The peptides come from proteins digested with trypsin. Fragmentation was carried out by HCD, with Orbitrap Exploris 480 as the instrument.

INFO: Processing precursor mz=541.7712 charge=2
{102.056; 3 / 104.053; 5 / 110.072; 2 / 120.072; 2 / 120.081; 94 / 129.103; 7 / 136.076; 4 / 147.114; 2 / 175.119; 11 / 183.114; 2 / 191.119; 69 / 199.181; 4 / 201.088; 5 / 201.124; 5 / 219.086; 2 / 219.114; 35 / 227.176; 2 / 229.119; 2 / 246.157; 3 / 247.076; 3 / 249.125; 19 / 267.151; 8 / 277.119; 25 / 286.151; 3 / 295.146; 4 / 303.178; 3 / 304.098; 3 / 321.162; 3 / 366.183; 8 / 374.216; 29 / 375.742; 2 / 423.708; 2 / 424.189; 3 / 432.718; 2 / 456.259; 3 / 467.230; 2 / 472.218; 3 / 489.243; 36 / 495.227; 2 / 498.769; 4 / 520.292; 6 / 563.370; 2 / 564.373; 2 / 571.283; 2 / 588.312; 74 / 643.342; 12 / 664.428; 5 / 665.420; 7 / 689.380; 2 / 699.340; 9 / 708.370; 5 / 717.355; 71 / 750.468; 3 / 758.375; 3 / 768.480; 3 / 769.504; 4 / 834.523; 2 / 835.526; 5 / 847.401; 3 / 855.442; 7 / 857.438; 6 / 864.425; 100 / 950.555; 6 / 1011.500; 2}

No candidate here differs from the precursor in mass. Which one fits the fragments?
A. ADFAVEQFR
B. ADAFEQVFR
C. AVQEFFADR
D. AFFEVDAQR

Select D (AFFEVDAQR).

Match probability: 99%
Ion assignments:
175.119	y1
303.178	y2
374.216	y3
489.243	y4
588.312	y5
717.355	y6
864.425	y7
432.718	y7++
1011.500	y8
219.114	b2
366.183	b3
495.227	b4
286.151	y2-NH3
472.218	y4-NH3
571.283	y5-NH3
699.340	y6-H2O
847.401	y7-NH3
423.708	y7-H2O++
191.119	a2
467.230	a4
201.124	int(EV-CO)
229.119	int(EV)
249.125	int(FE-CO)
267.151	int(FF-CO)
277.119	int(FE)
295.146	int(FF)
424.189	int(FFE)
102.056	imm(E)
120.081	imm(F)